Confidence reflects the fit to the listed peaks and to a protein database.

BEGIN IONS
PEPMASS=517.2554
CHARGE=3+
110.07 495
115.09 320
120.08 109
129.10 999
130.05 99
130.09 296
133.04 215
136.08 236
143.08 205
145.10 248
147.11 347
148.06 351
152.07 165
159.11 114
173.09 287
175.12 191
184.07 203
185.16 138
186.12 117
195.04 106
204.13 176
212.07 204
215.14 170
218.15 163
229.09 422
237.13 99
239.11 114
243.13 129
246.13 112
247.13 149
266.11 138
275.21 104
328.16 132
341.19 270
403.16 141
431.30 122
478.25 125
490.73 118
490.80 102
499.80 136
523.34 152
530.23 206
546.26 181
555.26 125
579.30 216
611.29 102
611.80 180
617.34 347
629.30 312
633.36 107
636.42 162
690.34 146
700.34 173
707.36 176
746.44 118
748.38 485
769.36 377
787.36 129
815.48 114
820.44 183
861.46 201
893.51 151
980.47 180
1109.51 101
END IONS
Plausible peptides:
#1 NNVLEC[Carbamidomethyl]LQTHHGK, secure
Mods: carbamidomethylation on C6 | Monoisotopic mass: 1548.7467 Da | Precursor error: -1.5 ppm | Matched intensity: 41% | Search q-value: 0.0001 | Neutral mass: 1548.744 Da | Stretches of unproven order: none
What each peak is:
147.11 → y1
204.13 → y2
341.19 → y3
478.25 → y4
579.30 → y5
707.36 → y6
820.44 → y7
980.47 → y8
1109.51 → y9
555.26 → y9 2+
611.80 → y10 2+
229.09 → b2
328.16 → b3
129.10 → y1-H2O
130.09 → y1-NH3
186.12 → y2-H2O
546.26 → y9-H2O 2+
212.07 → b2-NH3
403.16 → internal LEC[Carbamidomethyl]
110.07 → Imm-H
133.04 → Imm-C(cam)

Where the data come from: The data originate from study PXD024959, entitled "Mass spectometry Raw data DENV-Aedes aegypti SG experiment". Species listed for the study: Aedes aegypti and Dengue virus. The protease here was trypsin.